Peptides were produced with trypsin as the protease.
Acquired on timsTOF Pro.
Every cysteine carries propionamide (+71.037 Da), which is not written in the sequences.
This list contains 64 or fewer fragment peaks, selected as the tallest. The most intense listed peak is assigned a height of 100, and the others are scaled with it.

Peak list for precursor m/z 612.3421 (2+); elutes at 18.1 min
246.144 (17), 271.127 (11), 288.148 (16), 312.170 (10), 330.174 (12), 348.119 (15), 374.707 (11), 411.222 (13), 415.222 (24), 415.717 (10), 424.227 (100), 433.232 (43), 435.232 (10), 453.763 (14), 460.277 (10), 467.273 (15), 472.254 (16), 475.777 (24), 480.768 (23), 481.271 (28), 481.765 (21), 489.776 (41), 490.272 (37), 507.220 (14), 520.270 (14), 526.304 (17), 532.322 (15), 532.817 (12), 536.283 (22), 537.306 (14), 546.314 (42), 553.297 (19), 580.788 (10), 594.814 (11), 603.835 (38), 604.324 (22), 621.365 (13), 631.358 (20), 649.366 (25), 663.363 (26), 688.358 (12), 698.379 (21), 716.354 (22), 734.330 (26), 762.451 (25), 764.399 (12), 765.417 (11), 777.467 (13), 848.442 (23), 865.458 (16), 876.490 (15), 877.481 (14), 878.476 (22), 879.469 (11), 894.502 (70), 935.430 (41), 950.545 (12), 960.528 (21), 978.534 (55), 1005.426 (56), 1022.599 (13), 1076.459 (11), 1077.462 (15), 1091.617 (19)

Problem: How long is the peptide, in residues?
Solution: 11 residues.

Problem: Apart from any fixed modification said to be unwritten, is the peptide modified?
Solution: None.

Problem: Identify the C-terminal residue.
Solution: Asparagine, symbol N.

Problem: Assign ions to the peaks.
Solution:
mz,ion
246.144,y2 +LN
460.277,y4 +TI
698.379,y6 +HT
894.502,y8 +PV
1022.599,y9 +K
330.174,b3 +NSK
526.304,b5 +PV
663.363,b6 +H
764.399,b7 +T
865.458,b8 +T
433.232,b8(2+)
978.534,b9 +I
489.776,b9(2+)
1091.617,b10 +L
546.314,b10(2+)
876.490,y8-H2O
877.481,y8-NH3
312.170,b3-H2O
848.442,b8-NH3
424.227,b8-H2O(2+)
960.528,b9-H2O
480.768,b9-H2O(2+)
537.306,b10-H2O(2+)
950.545,a9
603.835,precursor-NH3(2+)
435.232,int(PVHT)
536.283,int(PVHTT)
649.366,int(PVHTTI)
481.271,b9-H2O(2+) isotope

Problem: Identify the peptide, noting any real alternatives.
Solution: NSKPVHTTILN, confident

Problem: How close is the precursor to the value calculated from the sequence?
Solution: The expected m/z is 612.3408, making the error +2.2 ppm.

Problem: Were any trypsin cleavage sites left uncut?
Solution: There are none.

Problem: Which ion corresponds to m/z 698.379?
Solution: Assignment for m/z 698.379: y6, i.e. the last 6 residues (HTTILN), charge 1+.